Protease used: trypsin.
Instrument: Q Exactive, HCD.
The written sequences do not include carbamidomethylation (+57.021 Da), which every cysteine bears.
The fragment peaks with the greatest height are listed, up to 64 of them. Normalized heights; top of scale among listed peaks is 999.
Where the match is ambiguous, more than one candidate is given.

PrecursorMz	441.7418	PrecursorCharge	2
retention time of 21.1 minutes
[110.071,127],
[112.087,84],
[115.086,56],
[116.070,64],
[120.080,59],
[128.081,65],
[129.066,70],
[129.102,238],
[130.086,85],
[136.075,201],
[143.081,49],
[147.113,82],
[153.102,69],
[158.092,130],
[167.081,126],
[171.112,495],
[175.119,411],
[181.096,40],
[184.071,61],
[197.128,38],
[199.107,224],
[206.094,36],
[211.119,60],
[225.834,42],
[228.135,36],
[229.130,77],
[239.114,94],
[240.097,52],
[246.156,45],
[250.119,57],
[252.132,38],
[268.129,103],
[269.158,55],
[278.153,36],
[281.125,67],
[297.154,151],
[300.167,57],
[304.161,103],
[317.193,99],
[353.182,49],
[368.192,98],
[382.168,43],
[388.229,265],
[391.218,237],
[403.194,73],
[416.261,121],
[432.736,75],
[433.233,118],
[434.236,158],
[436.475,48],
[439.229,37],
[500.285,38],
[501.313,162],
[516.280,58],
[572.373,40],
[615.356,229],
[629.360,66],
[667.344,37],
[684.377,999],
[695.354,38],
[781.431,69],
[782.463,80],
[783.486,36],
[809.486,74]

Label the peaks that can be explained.
mz,ion
112.087,R-NH3 immonium
115.086,internal AA-CO
143.081,internal AA
158.092,y1-NH3
167.081,internal PS[-18.0106]
171.112,a2
175.119,y1
181.096,b2-H2O
184.071,internal S[-18.0106]N
199.107,b2
228.135,internal NL
229.130,y2-NH3
246.156,y2
250.119,b3-H2O
268.129,b3
281.125,internal PS[-18.0106]N
297.154,internal S[-18.0106]NL
300.167,y3-NH3
317.193,y3
368.192,internal S[-18.0106]NLA
382.168,b4
388.229,y4
391.218,y8++
432.736,precursor-H2O++
433.233,precursor-NH3++
501.313,y5
615.356,y6
667.344,y7-NH3
684.377,y7
781.431,y8

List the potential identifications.
1. TPS[-18.0106]NLAAAR [0.90]

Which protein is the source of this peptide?
Protein polybromo-1 (PBRM1, Q86U86), residues 301 to 309.